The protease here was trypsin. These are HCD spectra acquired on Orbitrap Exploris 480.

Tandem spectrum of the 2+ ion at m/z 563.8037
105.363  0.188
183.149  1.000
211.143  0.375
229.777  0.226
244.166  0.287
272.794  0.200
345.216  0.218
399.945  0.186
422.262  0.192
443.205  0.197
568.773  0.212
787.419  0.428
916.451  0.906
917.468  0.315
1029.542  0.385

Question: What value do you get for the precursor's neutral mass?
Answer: (m/z − 1.00728) × 2 = 1125.593 Da.

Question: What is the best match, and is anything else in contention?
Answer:
* PLEEALETPK - 99%

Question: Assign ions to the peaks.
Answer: 183.15: a2; 211.14: b2; 244.17: y2; 345.22: y3; 787.42: y7; 916.45: y8; 1029.54: y9

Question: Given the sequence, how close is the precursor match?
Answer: The calculated value is m/z 563.8032, and the resulting error is +1.0 ppm.